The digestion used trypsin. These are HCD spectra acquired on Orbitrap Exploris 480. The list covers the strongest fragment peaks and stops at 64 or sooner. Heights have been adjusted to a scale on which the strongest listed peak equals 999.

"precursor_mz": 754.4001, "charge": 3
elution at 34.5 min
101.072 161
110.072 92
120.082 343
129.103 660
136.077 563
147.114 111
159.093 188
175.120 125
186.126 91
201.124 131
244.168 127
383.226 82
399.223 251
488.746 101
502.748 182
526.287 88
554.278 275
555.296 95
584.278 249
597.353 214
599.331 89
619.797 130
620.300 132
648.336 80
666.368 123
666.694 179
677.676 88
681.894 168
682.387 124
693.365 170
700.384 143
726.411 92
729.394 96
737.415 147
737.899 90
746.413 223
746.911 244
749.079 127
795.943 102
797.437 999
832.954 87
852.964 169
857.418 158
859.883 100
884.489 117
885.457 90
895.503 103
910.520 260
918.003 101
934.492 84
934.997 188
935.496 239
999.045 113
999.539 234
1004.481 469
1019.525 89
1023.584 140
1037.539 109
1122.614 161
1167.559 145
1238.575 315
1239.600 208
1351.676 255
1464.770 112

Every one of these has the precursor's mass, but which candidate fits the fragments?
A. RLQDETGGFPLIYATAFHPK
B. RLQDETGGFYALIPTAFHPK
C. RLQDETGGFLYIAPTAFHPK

Candidate B. Matched ions (b and y): 8 for A, 16 for B and 10 for C.

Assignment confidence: 99%
Matched peaks: y1+ (147.114), y2+ (244.168), y5+ (599.331), y6+ (700.384), y7+ (797.437), y7++ (399.223), y8+ (910.520), b8+ (857.418), b9+ (1004.481), b9++ (502.748), b10+ (1167.559), b10++ (584.278), b11+ (1238.575), b11++ (619.797), b12+ (1351.676), b13+ (1464.770), y1-H2O+ (129.103), int. PTAFH (554.278), immonium Q (101.072), immonium H (110.072), immonium F (120.082), immonium Y (136.077), b11++ isotope (620.300)